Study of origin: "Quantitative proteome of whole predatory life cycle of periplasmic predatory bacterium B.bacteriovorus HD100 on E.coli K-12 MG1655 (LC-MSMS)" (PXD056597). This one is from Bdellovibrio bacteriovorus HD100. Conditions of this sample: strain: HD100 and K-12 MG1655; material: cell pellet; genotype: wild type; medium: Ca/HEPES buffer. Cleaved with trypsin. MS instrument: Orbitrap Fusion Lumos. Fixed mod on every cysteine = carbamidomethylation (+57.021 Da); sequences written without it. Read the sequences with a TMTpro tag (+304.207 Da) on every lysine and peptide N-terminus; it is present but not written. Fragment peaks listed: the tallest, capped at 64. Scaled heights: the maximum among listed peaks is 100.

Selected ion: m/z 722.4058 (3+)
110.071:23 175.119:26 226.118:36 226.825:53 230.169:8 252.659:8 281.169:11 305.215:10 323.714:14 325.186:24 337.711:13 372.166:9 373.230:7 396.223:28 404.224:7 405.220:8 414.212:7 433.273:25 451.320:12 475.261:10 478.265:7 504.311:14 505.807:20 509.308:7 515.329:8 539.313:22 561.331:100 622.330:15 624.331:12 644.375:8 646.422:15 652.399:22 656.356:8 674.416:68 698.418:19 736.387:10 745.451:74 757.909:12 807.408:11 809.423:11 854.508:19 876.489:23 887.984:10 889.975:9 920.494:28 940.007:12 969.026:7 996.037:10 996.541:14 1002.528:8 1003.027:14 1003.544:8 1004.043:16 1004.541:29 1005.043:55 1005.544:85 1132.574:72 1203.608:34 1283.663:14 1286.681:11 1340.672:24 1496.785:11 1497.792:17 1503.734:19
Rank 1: SFIPFSGDRPLEQVIR, high
Chemical formula: C93[13C]7H158N24[15N]2O27
Calculated mass: 2164.1965 Da
Intensity explained: 15%
Bonds covered: 8 of 15
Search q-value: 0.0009
Species: Bdellovibrio bacteriovorus
Precursor neutral mass: 2164.196 Da
Stretches of unproven order: S1-F2, P4-D8, P10-L11, V14-I15
Fragment matches:
175.119,y1
652.399,b3
539.313,b2
505.807,y8^2+
854.508,y7
1497.792,y13-NH3 M+1
996.541,b15^2+ M+1
1496.785,y13-NH3
305.215,cleaved tag
996.037,b15^2+
889.975,b13^2+
515.329,y4
656.356,b9^2+
644.375,y5
Probably mixed in: QAGIAMPQVAIYHAPDINAFATGAR/4 at m/z 722.64, with y4 404.224, y5 475.261, b2 504.311, b3 561.331, y6 622.330, b4 674.416, b5 745.451, y8 807.408, b6 876.489, y9 920.494, y11 1132.574, y12 1203.608, y13 1340.672, y14 1503.734